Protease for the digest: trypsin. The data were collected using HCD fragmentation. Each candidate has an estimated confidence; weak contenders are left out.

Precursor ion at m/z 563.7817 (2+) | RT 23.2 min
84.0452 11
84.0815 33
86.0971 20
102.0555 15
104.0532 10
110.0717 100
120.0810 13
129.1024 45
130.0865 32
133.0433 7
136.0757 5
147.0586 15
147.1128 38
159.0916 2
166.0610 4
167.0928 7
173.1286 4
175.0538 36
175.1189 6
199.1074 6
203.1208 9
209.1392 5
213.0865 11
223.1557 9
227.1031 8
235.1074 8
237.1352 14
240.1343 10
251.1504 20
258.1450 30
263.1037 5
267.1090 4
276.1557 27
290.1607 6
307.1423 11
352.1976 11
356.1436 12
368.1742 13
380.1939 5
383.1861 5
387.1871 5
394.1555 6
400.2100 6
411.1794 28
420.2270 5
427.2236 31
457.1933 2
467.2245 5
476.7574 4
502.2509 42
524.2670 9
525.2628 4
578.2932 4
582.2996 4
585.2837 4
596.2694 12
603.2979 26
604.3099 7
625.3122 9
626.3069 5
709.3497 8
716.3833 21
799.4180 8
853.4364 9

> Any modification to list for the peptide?
Yes - carbamylation on the N-terminus.

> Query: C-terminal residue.
It is lysine (K).

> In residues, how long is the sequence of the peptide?
Residue count: 9.

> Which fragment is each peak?
y1 +K (147.1128) | y2 +E (276.1557) | y4 +PE (502.2509) | y5 +T (603.2979) | y6 +L (716.3833) | y7 +H (853.4364) | y7++ (427.2236) | y8++ +V (476.7574) | b1 +(+43.01)-M (175.0538) | b3 +VH (411.1794) | b4 +L (524.2670) | b5 +T (625.3122) | y1-H2O (129.1024) | y1-NH3 (130.0865) | y2-H2O (258.1450) | y3-H2O (387.1871) | y5-H2O (585.2837) | a1 (147.0586) | a3 (383.1861) | internal TP (199.1074) | internal VH-CO (209.1392) | internal HL-CO (223.1557) | internal PE (227.1031) | internal VH (237.1352) | internal HL (251.1504) | internal HLT (352.1976) | internal PEE (356.1436) | internal TPEE (457.1933) | imm. E-H2O (84.0452) | imm. K-NH3 (84.0815) | imm. L/I (86.0971) | imm. E (102.0555) | imm. M (104.0532) | imm. H (110.0717)

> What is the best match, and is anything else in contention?
1) (+43.01)-MVHLTPEEK | 99%

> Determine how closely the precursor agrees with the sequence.
The error is 0.0 ppm relative to the theoretical m/z of 563.7817.

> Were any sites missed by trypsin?
Missed sites: 0.